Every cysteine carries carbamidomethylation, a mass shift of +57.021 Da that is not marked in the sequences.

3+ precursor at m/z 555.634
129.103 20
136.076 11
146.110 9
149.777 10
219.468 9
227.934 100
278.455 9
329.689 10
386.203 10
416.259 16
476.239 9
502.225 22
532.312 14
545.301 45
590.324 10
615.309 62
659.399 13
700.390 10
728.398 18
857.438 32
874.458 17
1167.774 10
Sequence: TRDELIEYIKEQK, 0.90
Calculated monoisotopic mass: 1663.8781 Da; Share of listed intensity explained: 40%; Backbone bonds with an ion: 5 of 12; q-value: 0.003; Observed mass: 1663.880 Da; Order not fixed by the main ion series: T1-E4, Y8-I9, K10-K13
Annotation: 129.103 (y1-H2O), 136.076 (imm Y), 386.203 (y3-H2O), 502.225 (b4), 532.312 (y4), 615.309 (b5), 728.398 (b6), 857.438 (b7)

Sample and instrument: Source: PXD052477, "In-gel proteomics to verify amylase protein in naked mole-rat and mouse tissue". Species listed for the study: Mus musculus and Heterocephalus glaber. Sample conditions: extract: in-gel tryptic digest. Proteins were subjected to digestion with trypsin. Acquisition details: instrument Orbitrap Exploris 480, fragmentation HCD.